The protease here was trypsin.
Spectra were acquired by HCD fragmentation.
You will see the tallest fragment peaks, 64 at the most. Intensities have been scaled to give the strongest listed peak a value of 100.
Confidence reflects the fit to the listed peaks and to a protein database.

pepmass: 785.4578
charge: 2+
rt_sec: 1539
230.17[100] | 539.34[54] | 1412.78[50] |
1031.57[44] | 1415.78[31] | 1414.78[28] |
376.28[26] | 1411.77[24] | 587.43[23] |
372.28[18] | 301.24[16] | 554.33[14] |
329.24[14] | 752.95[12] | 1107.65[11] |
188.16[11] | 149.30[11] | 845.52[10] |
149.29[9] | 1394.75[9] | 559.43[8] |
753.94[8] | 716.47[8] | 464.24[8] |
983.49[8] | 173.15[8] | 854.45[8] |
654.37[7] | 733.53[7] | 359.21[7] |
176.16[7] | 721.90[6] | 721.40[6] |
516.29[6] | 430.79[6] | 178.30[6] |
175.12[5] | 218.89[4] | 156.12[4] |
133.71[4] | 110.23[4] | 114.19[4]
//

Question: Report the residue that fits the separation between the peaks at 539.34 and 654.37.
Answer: A residue mass of 115.03, that of aspartate (D), matches the observed gap of 115.03.

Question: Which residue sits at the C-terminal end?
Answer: K, that is, lysine.

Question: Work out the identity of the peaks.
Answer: 376.28 = y1 | 539.34 = y2 | 654.37 = y3 | 854.45 = y5 | 983.49 = y6 | 587.43 = b1 | 716.47 = b2 | 845.52 = b3 | 1031.57 = b5 | 516.29 = b5++ | 559.43 = a1 | 230.17 = tag ion

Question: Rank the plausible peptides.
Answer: [TMT6plex]-K[TMT6plex]EEADYK[TMT6plex] (0.98)

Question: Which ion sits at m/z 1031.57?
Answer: Identity of m/z 1031.57: b5 - the first 5 residues (KEEAD), charge 1+.

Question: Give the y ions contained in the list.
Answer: y1, y2, y3, y5 and y6.

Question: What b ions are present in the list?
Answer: b1, b2, b3 and b5.